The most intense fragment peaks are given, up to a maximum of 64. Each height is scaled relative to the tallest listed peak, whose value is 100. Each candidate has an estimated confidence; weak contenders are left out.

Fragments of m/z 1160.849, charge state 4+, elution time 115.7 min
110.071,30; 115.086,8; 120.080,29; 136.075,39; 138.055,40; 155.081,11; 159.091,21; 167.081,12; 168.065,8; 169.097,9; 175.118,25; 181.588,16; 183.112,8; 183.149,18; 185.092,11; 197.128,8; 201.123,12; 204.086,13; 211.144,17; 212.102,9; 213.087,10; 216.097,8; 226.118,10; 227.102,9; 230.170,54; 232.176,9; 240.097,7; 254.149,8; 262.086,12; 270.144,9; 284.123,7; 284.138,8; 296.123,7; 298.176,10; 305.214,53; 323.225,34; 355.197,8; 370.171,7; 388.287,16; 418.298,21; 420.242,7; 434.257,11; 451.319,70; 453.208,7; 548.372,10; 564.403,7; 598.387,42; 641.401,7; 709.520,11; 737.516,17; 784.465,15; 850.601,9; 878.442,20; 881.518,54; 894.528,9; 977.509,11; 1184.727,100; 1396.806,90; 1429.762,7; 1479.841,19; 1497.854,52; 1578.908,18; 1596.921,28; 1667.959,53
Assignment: [+304.2071]-K[+304.2071]IGYNPDTVAFVPISGWNGDNM[+15.9949]LEPSANM[+15.9949]PWFK[+304.2071]
How sure: 90%
Modifications: a TMTpro tag on the N-terminus, a TMTpro tag on K1, oxidation on M22, oxidation on M29 and a TMTpro tag on K33
Matched intensity: 66%
Source protein: Elongation factor 1-alpha 1 (Eef1a1, P10126)
Protein's organism: Mus musculus
Precursor neutral mass: 4639.367 Da
Fragment matches:
mz,ion
120.080,Imm-F
136.075,Imm-Y
159.091,Imm-W
167.081,PS-H2O internal
183.112,TV-H2O internal
183.149,PI-CO internal
185.092,PS internal
197.128,VP internal
201.123,TV internal
211.144,PI internal
212.102,NP internal
213.087,PD internal
227.102,EP internal
262.086,NM[+15.9949] internal
284.138,PW internal
298.176,PIS internal
305.214,tag ion
355.197,PISG internal
370.171,PSAN internal
451.319,y1
598.387,y2
709.520,a1
737.516,b1
784.465,y3
850.601,b2
881.518,y4
1184.727,b5
1396.806,b7
1479.841,b8-H2O
1497.854,b8
1578.908,b9-H2O
1596.921,b9
1667.959,b10

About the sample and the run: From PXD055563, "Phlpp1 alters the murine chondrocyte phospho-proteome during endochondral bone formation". This one is from Mus musculus. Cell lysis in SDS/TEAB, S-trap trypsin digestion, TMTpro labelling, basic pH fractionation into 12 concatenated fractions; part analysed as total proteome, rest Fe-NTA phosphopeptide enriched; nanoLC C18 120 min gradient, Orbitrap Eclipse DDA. The digestion used trypsin.